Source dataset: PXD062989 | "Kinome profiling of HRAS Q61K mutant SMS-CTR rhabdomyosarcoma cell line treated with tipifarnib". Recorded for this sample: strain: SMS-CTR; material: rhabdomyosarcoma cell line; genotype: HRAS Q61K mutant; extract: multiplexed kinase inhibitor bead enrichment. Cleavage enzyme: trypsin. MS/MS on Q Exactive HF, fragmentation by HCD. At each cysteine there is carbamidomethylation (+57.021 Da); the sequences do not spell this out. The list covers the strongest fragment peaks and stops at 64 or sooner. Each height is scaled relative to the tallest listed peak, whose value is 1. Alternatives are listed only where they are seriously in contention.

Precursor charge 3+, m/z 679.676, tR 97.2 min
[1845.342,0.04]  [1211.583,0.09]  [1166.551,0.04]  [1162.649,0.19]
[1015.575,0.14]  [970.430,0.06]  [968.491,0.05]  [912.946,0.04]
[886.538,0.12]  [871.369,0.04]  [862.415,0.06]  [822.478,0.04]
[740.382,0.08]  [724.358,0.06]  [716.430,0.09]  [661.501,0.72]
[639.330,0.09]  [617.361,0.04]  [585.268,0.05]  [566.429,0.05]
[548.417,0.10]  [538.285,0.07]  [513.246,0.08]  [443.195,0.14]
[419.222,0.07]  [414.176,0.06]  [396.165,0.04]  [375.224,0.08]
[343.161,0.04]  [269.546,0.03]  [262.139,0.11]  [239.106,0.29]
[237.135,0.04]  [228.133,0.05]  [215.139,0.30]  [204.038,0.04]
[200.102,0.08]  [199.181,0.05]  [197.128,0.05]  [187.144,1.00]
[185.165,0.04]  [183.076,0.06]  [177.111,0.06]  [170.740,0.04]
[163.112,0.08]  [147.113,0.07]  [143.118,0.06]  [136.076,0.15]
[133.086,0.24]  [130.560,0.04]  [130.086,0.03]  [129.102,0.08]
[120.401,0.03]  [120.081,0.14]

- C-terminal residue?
  Lysine [K].

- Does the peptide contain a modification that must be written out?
  No, nothing to report.

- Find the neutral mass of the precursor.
  The neutral mass is 2036.006 Da, from (m/z − 1.00728) × 3.

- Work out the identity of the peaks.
  y1 at 147.113; y2 at 262.139; y3 at 375.224; y4 at 538.285; y5 at 639.330; y6 at 740.382; y8 at 968.491; y10 at 1211.583; y12^2 at 724.358; y14^2 at 862.415; b2 at 215.139; y1-18 at 129.102; y1-17 at 130.086; b2-18 at 197.128; b10-18 at 1166.551; a2 at 187.144; internal-HV at 237.135; internal-VDQ at 343.161; internal-FEH-18 at 396.165; internal-FEH at 414.176; internal-VFEH at 513.246; imm(F) at 120.081; imm(Y) at 136.076

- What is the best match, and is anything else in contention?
  * TLVFEHVDQDLTTYLDK [0.99]

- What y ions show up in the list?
  y1, y2, y3, y4, y5, y6, y8, y10, y12 and y14.